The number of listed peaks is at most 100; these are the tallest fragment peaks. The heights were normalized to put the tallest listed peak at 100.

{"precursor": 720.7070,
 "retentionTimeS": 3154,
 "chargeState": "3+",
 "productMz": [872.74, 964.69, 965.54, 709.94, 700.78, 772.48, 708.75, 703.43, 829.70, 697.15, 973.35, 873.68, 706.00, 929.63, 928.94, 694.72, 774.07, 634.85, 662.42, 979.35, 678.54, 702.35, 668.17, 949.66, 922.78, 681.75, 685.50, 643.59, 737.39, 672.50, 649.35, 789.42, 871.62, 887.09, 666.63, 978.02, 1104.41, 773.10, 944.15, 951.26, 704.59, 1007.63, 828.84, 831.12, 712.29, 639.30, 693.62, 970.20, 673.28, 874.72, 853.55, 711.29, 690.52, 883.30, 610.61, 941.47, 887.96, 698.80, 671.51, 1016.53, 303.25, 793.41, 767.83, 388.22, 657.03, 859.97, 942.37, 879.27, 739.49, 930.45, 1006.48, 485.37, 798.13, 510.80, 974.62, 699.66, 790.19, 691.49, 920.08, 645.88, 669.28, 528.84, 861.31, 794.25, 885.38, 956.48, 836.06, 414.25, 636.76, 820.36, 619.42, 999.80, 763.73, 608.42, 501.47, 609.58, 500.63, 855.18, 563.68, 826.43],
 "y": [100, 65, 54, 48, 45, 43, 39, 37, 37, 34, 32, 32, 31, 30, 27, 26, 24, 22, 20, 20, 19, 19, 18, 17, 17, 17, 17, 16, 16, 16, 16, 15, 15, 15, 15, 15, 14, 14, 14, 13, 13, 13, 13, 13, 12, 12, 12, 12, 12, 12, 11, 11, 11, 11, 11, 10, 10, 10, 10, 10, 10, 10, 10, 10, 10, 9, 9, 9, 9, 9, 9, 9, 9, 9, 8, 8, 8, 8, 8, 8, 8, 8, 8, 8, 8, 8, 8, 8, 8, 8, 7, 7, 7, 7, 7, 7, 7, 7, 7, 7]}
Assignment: [+57.0215]-ASTHETWAYGKEQILLQK (prob. 0.70); or ASTH[+57.0215]ETWAYGKEQILLQK (prob. 0.10); or ASTHE[+57.0215]TWAYGKEQILLQK (prob. 0.05)
Source protein: Alpha-actinin-2 (Actn2, Q9JI91); Position in protein: 410-427
Fragment assignments, assuming the first:
388.22: y3+
501.47: y4+
871.62: y7+
999.80: y8+
528.84: y9++
610.61: y10++
789.42: y13++
922.78: y15++
973.35: y16++
1016.53: y17++
941.47: b8+
1104.41: b9+
709.94: b12++
774.07: b13++
887.09: b15++
700.78: b12-H2O++
1007.63: b17++ or y17-H2O++

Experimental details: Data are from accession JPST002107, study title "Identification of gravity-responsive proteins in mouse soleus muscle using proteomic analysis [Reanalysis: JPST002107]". Organism: Mus musculus. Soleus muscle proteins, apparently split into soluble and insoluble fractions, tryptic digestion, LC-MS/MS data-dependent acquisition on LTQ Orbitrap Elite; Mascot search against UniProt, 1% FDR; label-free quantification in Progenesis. Cleaved with trypsin. For these measurements the instrument was LTQ Orbitrap Elite and fragmentation was done by CID. Fragment m/z values are accurate only to about 0.5.